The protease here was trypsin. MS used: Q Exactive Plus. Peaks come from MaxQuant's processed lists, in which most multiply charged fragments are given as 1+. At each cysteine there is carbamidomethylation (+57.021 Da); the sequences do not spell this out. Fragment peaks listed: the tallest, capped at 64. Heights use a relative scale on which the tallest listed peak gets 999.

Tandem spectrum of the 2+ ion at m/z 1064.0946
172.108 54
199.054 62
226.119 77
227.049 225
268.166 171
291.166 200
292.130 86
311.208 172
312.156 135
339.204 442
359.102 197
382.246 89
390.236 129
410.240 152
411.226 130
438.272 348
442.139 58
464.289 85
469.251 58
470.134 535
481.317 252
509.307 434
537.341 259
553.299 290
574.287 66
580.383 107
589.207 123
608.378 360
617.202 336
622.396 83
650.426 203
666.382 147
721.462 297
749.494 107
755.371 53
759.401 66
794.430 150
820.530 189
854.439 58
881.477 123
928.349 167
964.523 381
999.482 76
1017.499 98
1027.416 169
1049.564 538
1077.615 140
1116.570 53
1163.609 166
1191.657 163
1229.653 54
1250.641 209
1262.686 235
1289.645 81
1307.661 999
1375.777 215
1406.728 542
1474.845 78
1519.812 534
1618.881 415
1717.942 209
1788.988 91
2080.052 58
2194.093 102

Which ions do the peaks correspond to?
- y3, 291.166
- y4, 390.236
- y5, 553.299
- y6, 666.382
- y8, 881.477
- y10, 1049.564
- y11, 1163.609
- y12, 1250.641
- y13, 1307.661
- y14, 1406.728
- y15, 1519.812
- y16, 1618.881
- y17, 1717.942
- y18, 1788.988
- b3, 226.119
- b4, 339.204
- b5, 410.240
- b6, 509.307
- b7, 608.378
- b8, 721.462
- b9, 820.530
- y13-H2O, 1289.645
- a4, 311.208
- a5, 382.246
- a6, 481.317
- a7, 580.383
- internal-PGL, 268.166
- internal-PGLAV, 438.272
- internal-PGLAVV, 537.341

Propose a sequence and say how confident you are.
APGLAVVLVGSNPASQIYVGSK (0.99)

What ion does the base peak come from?
m/z 1307.661, ion y13, the last 13 residues (GSNPASQIYVGSK), charge 1+.

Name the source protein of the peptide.
Bifunctional protein FolD (folD, A0A427KPL3), residues 33 to 54.

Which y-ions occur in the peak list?
y3, y4, y5, y6, y8, y10, y11, y12, y13, y14, y15, y16, y17 and y18.

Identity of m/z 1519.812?
The ion y15 accounts for m/z 1519.812: the last 15 residues (LVGSNPASQIYVGSK), charge 1+.